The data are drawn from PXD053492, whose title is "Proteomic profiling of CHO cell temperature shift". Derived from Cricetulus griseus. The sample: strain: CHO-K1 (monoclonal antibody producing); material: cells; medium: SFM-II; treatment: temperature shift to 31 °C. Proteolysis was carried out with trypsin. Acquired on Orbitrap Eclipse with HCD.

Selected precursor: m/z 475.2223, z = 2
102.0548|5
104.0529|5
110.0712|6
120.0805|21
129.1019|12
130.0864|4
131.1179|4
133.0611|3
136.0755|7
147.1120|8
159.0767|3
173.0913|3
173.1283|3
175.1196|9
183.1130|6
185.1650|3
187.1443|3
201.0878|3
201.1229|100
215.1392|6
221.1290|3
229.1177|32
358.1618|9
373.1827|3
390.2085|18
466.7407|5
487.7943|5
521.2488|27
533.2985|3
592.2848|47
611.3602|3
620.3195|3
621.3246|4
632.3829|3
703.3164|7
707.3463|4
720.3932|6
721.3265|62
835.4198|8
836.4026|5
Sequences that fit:
1. DLEAMSQR (prob. 0.99)
Molecular formula: C37H64N12O15S; Calculated mass: 948.4335 Da; Mass error: -3.6 ppm; Explained intensity: 70%; Order taken from the database: D1-L2, S6-Q7
Annotated peaks: immonium E (102.0548), immonium M (104.0529), internal EA-CO (173.0913), y1 (175.1196), internal EA (201.0878), a2 (201.1229), b2 (229.1177), b3 (358.1618), y3-NH3 (373.1827), y3 (390.2085), y4 (521.2488), y5 (592.2848), y6-H2O (703.3164), y6 (721.3265)